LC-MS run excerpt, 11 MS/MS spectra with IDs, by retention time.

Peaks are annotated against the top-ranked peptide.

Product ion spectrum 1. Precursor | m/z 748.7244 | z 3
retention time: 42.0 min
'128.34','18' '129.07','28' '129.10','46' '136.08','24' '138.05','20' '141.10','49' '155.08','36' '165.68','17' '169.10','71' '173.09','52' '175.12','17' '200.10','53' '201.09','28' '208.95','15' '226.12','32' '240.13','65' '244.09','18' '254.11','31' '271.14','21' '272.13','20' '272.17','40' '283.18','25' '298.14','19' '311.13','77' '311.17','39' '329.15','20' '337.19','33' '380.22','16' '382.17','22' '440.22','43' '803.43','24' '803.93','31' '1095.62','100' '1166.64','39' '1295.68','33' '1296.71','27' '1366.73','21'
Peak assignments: y1 +R at 175.12, y2 +P at 272.17, y9 at 1095.62, y10 +A at 1166.64, y11 +E at 1295.68, y12 +A at 1366.73, y15^2 +PAA at 803.43, b2 +EA at 201.09, b3 +A at 272.13, b4 +G at 329.15, b3-H2O at 254.11, b4-H2O at 311.13, b5-H2O at 382.17, a2 at 173.09, internal AG at 129.07, internal AP-CO at 141.10, internal AP at 169.10, internal AAG at 200.10, internal AAP at 240.13, internal AAGA at 271.14, internal EAP at 298.14, internal AAPA at 311.17, internal APAP at 337.19, internal PAAAE at 440.22, y15^2 13C at 803.93
What it could be:
  EAAGAAPAPAAAEAPKEEVQLPR (prob. 90%)
Chemical formula: C97H158N28O33; Intensity explained: 77%; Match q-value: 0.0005; Observed mass: 2243.151 Da; Residues the ladder does not order: E1-A2, A5-A8, P9-A11, P15-L21

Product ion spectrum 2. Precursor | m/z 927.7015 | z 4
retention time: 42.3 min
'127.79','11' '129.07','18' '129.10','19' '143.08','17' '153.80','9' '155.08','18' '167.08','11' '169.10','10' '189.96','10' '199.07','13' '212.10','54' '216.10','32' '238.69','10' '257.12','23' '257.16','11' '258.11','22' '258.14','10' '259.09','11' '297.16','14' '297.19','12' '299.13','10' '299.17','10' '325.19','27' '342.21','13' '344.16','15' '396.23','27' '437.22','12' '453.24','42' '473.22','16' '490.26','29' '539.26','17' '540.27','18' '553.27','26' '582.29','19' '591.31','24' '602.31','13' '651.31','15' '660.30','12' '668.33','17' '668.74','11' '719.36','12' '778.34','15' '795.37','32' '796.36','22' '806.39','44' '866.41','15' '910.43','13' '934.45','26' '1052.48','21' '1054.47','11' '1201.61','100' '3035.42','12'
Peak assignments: y4 at 490.26, y5 +T at 591.31, y6 +Q at 719.36, y7 +S at 806.39, y8 +Q at 934.45, y11 +PGL at 1201.61, b2 +AA at 143.08, b3 +N at 257.12, b6 +PAQ at 553.27, b8 +NQ at 795.37, b9 +A at 866.41, b11 +EG at 1052.48, y1-H2O at 129.10, y2-H2O at 257.16, y2-NH3 at 258.14, y4-NH3 at 473.22, b8-NH3 at 778.34, internal AEG at 258.11, internal PAQ at 297.16, internal PNL at 325.19, internal QSQ at 344.16, internal PNLQ at 453.24, internal PNLQS at 540.27, internal PNLQSQ at 668.33
What it could be:
  AANPAQNQAEGLAGEPNLQSQSQTTPGLQSQTSQQK (prob. 90%)
Chemical formula: C151H247N49O60; Intensity explained: 58%; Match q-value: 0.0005; Observed mass: 3706.777 Da; Residues the ladder does not order: P4-Q6, N7-Q8, E10-G11, L12-T25, P26-L28, S33-K36

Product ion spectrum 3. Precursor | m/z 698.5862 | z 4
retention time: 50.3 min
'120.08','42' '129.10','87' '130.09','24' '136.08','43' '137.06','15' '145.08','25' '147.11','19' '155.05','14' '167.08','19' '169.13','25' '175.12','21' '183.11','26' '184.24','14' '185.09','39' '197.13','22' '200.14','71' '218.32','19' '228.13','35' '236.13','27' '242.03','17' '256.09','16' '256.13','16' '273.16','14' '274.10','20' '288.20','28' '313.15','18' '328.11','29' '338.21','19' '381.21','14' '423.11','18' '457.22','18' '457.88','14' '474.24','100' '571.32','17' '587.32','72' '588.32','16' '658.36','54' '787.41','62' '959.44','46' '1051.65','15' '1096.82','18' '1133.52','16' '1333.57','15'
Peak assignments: y1 +R at 175.12, y4 +NNA at 474.24, y5 +I at 587.32, y6 +A at 658.36, y7 +E at 787.41, y9 +GD at 959.44, b3 +GSE at 274.10, b11 at 1133.52, y4-NH3 at 457.22, b3-H2O at 256.09, imm. F at 120.08
What it could be:
  GSEAARVGEEFGKEVNATGDEAINNAR (prob. 90%)
Chemical formula: C114H183N37O45; Intensity explained: 37%; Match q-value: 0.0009; Observed mass: 2790.316 Da; Residues the ladder does not order: G1-E3, A4-F11, G12-T18, G19-D20, N24-A26

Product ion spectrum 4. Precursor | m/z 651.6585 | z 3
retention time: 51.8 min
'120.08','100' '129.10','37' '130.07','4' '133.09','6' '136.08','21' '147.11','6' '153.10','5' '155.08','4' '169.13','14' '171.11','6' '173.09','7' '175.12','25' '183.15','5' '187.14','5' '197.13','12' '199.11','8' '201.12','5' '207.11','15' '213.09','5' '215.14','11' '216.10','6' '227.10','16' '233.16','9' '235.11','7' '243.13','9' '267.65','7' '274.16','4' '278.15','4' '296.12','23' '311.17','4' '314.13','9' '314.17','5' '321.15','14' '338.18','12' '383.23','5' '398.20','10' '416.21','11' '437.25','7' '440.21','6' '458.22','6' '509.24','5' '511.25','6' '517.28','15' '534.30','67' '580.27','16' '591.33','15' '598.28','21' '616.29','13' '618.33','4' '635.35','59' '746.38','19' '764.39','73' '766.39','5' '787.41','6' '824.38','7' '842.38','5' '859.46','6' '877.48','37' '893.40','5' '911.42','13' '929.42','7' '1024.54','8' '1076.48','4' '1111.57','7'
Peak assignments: y1 +R at 175.12, y2 +Y at 338.18, y3 +V at 437.25, y4 +P at 534.30, y4^2 at 267.65, y5 +T at 635.35, y6 +E at 764.39, y7 +L at 877.48, y8 +F at 1024.54, y9 +S at 1111.57, b4 at 458.22, b6 +AS at 616.29, b8 +PE at 842.38, b9 +S at 929.42, b10 +F at 1076.48, y2-NH3 at 321.15, y4-NH3 at 517.28, y5-NH3 at 618.33, y6-H2O at 746.38, y7-H2O at 859.46, b3-H2O at 311.17, b4-H2O at 440.21, b5-H2O at 511.25, b6-H2O at 598.28, b8-H2O at 824.38, a2 at 173.09, internal PV-CO at 169.13, internal TP-CO at 171.11, internal PV at 197.13, internal TP at 199.11, internal SF-CO at 207.11, internal LE-CO at 215.14, internal PE at 227.10, internal SF at 235.11, internal LE at 243.13, internal KEAS at 416.21, imm. F at 120.08, imm. Y at 136.08
What it could be:
  EAKEASPESFLETPVYR (prob. 99%)
Chemical formula: C87H133N21O30; Intensity explained: 75%; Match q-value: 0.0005; Observed mass: 1951.954 Da; Residues the ladder does not order: E1-E4, A5-S6, P7-E8

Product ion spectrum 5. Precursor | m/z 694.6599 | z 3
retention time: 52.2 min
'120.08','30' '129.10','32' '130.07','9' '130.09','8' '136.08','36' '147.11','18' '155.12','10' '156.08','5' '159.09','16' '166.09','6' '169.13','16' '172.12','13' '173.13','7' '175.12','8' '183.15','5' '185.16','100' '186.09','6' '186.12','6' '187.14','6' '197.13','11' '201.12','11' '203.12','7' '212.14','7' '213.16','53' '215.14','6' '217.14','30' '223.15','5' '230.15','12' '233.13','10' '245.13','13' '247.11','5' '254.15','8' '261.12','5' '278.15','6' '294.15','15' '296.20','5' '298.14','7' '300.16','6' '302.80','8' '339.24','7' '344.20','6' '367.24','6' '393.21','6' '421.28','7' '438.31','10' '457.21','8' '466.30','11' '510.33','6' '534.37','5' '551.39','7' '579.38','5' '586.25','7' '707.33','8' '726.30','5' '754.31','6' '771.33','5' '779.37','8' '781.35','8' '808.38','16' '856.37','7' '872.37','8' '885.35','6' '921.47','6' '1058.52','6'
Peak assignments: y1 +K at 147.11, y2 +M[Oxidation] at 294.15, y3 +Y at 457.21, y4 +E at 586.25, y6 +GQ at 771.33, y7 +T at 872.37, b2 +LV at 213.16, b3 +M at 344.20, y1-H2O at 129.10, y1-NH3 at 130.09, y2-CH4SO at 230.15, y3-CH4SO at 393.21, y6-CH4SO at 707.33, y6-NH3 at 754.31, y7-CH4SO at 808.38, y9-CH4SO at 1058.52, a2 at 185.16, imm. Y at 136.08, imm. W at 159.09
What it could be:
  LVMLSDWDHLTGQEYM[Oxidation]K (prob. 99%)
Chemical formula: C92H140N22O29S2; Intensity explained: 49%; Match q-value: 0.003; Observed mass: 2080.958 Da; Residues the ladder does not order: L1-V2, L4-L10, G12-Q13

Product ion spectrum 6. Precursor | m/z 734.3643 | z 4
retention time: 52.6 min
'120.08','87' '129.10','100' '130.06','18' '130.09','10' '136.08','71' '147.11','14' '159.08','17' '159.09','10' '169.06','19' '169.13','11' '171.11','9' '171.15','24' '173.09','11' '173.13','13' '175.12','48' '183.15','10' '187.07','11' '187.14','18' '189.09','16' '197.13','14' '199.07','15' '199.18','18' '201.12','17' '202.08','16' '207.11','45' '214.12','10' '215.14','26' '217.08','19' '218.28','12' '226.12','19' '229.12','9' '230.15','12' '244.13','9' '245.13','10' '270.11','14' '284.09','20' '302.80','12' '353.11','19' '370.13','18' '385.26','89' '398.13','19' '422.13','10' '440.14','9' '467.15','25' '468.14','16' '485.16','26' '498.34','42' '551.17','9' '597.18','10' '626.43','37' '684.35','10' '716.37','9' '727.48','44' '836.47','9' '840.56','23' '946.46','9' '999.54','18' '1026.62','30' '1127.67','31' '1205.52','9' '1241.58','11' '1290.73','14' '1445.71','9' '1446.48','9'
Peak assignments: y1 +R at 175.12, y3 +PL at 385.26, y4 +I at 498.34, y5 +K at 626.43, y6 +T at 727.48, y7 +L at 840.56, y9 +GE at 1026.62, y10 +T at 1127.67, y11 +Y at 1290.73, y18^2 at 999.54, b2 +EG at 187.07, b2-H2O at 169.06, b3-H2O at 284.09, b4-H2O at 398.13, b5-H2O at 485.16, a2 at 159.08, internal LT-CO at 187.14, internal SE-CO at 189.09, internal LT-H2O at 197.13, internal SE-H2O at 199.07, internal NS at 202.08, internal GGV at 214.12, internal LT at 215.14, internal SE at 217.08, internal TK at 230.15, internal DK at 244.13, imm. F at 120.08, imm. Y at 136.08
What it could be:
  EGDNSEASFGGVDKNHYTGELTKIPLR (prob. 90%)
Chemical formula: C126H196N36O45; Intensity explained: 58%; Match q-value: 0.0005; Observed mass: 2933.428 Da; Residues the ladder does not order: E1-G2, D3-F9, G10-H16, G19-E20, P25-L26

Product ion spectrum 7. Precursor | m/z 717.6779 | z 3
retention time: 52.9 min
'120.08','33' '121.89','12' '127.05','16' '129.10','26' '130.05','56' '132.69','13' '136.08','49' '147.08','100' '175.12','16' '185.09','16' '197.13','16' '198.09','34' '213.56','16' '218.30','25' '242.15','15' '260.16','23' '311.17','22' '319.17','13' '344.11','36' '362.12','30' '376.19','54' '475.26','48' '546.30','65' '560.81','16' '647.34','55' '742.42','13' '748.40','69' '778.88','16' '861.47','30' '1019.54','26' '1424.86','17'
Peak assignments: y1 +R at 175.12, y3 +SG at 319.17, y4 +G at 376.19, y5 +V at 475.26, y6 +A at 546.30, y7 +T at 647.34, y8 +T at 748.40, y9 +L at 861.47, y11 +SA at 1019.54
What it could be:
  GDGSTDDTAAIQSALTTAVGSGR (prob. 90%)
Chemical formula: C85H143N27O38; Intensity explained: 39%; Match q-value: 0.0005; Observed mass: 2150.012 Da; Residues the ladder does not order: G1-Q12, S13-A14, S21-G22

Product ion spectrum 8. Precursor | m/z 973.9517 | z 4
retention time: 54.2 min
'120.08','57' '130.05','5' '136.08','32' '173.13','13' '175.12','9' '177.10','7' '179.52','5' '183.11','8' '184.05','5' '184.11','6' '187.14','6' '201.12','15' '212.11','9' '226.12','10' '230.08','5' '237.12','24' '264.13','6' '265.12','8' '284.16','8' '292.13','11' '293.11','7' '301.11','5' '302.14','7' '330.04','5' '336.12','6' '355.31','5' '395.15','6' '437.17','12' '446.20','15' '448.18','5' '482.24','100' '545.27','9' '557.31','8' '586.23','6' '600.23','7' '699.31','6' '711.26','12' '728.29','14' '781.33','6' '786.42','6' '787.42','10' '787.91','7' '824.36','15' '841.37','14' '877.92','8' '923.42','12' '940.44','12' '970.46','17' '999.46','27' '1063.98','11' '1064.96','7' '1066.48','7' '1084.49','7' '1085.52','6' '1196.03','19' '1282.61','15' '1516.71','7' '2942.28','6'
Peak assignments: y1 +R at 175.12, y4 +YGS at 482.24, y8 at 970.46, y11 +PSQ at 1282.61, y15^2 at 877.92, y18^2 +GGE at 999.46, y19^2 +E at 1063.98, y21^2 +TY at 1196.03, b7 at 600.23, b8 +Q at 728.29, b9 +I at 841.37, b10 +V at 940.44, b12 +SG at 1084.49, y3-NH3 at 302.14, b8-NH3 at 711.26, b9-NH3 at 824.36, b10-NH3 at 923.42, b12-H2O at 1066.48, internal TV-CO at 173.13, internal TV-H2O at 183.11, internal TV at 201.12, internal QP at 226.12, internal ND at 230.08, internal TY-CO at 237.12, internal TY at 265.12, internal SGF at 292.13, internal YE at 293.11, imm. F at 120.08, imm. Y at 136.08
What it could be:
  AANDGGNQIVSGFATVTYEGGETSQRPSQPYIDYGSR (prob. 90%)
Chemical formula: C166H250N48O61; Intensity explained: 71%; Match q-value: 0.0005; Observed mass: 3891.778 Da; Residues the ladder does not order: A1-N7, S11-G12, F13-V16, T17-Y18, G20-E22, T23-R26, P27-Q29, P30-D33, Y34-S36

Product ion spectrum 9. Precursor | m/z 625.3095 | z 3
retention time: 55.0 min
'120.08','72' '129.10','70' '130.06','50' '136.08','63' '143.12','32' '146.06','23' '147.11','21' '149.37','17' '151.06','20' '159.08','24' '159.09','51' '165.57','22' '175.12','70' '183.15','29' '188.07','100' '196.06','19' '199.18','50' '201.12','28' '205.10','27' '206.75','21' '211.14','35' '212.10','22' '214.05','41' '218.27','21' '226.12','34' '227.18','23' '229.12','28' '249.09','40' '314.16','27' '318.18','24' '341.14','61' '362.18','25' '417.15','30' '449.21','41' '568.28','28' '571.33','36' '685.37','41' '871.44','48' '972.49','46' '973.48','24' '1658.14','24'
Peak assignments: y1 +R at 175.12, y4 +PLW at 571.33, y5 +N at 685.37, y7 +GE at 871.44, y8 +T at 972.49, b2 +TM[Oxidation] at 249.09, b3 +L at 362.18, b4 +S at 449.21, internal PQD at 341.14, imm. W at 159.09
What it could be:
  TM[Oxidation]LSPQDLTGENPLWR (prob. 99%)
Chemical formula: C81H128N22O27S; Intensity explained: 30%; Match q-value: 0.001; Observed mass: 1872.907 Da; Residues the ladder does not order: T1-M2, P5-L8, G10-E11, P13-W15

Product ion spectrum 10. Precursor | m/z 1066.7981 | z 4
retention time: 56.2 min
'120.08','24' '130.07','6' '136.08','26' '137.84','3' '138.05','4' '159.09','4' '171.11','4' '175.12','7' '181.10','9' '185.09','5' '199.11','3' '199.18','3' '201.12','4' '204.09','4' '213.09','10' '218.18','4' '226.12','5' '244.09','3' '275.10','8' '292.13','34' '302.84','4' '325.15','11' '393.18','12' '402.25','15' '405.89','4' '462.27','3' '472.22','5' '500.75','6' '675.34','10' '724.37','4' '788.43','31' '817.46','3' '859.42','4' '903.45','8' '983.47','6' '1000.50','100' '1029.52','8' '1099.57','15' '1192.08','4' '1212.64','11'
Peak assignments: y1 +R at 175.12, y3 +QV at 402.25, y6 +GTD at 675.34, y7 +L at 788.43, y8 +D at 903.45, y9 +P at 1000.50, y9^2 at 500.75, y10 +V at 1099.57, y11 +L at 1212.64, b2 +YQ at 292.13, b3 +T at 393.18, y9-NH3 at 983.47, b2-NH3 at 275.10, b4-H2O at 472.22, internal LG at 171.11, internal TP-H2O at 181.10, internal DP-CO at 185.09, internal TP at 199.11, internal DP at 213.09, internal PQ at 226.12, internal QD at 244.09, internal PPGPL at 462.27, imm. F at 120.08, imm. Y at 136.08
What it could be:
  YQTPPGPLPQQDSSHPHQIILDPTGSFILVPDLGTDQVR (prob. 90%)
Chemical formula: C191H295N51O60; Intensity explained: 83%; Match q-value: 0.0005; Observed mass: 4263.163 Da; Residues the ladder does not order: Y1-Q2, P4-I28, G34-D36, Q37-V38

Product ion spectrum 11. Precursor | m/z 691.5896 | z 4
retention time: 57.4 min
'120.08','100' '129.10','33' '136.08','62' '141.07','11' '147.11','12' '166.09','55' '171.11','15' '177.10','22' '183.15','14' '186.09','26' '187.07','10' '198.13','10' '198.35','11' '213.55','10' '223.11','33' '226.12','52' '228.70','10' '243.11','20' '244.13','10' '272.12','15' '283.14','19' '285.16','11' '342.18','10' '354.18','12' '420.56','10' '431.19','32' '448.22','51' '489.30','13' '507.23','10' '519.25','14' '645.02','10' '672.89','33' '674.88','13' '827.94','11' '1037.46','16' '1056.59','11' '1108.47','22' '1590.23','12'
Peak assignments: y1 +F at 166.09, y2 +G at 223.11, y4 +PQ at 448.22, y5 +A at 519.25, b3 +DGV at 272.12, b10 at 1037.46, b11 +A at 1108.47, y4-NH3 at 431.19, a3 at 244.13, internal VA at 171.11, internal NA at 186.09, internal AD at 187.07, internal PQ at 226.12, internal NQ at 243.11, internal PQG at 283.14, internal AVN at 285.16, internal NQV at 342.18, internal APQG at 354.18, imm. F at 120.08
What it could be:
  DGVDVEHVADAVNAGVLGNANQVAPQGF (prob. 90%)
Chemical formula: C118H183N35O42; Intensity explained: 62%; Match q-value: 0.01; Observed mass: 2762.329 Da; Residues the ladder does not order: D1-V3, D4-D10, V12-V23, P25-Q26

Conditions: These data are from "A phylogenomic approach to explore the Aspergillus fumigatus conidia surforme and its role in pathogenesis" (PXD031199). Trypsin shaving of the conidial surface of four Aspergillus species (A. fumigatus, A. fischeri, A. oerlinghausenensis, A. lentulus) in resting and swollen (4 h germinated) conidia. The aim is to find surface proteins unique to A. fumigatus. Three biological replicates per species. The sample: material: conidial surface peptides (trypsin shaving); medium: potato dextrose agar. Digestion of the proteins employed trypsin. The instrument used was Q Exactive HF.